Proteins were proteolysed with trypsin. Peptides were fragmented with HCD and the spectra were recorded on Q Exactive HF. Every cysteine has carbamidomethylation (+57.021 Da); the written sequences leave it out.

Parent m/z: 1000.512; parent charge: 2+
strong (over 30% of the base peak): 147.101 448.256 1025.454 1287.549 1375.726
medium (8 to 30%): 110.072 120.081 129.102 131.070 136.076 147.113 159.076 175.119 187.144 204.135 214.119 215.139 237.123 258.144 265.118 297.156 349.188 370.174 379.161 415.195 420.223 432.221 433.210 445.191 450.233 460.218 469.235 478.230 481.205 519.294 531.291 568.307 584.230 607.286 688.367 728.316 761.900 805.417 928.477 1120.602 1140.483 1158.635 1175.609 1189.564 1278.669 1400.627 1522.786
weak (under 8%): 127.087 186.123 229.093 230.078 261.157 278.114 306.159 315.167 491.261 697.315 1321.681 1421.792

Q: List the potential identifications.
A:
#1 TYGGVFPGTTTLNTAAPFGK (prob. 0.99)

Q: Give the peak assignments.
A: imm F (120.081) | y1-H2O (129.102) | imm Y (136.076) | y1 (147.113) | y2-H2O (186.123) | y2 (204.135) | internal GGV (214.119) | a2 (237.123) | b2 (265.118) | internal YGG (278.114) | b4 (379.161) | y4 (448.256) | a5 (450.233) | b5-H2O (460.218) | b5 (478.230) | y5 (519.294) | b6-H2O (607.286) | y14^2 (688.367) | y15^2 (761.900) | y8 (805.417) | y11 (1120.602) | y13 (1278.669) | y14 (1375.726) | y15 (1522.786)

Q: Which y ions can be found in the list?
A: y1, y2, y4, y5, y8, y11, y13, y14 and y15.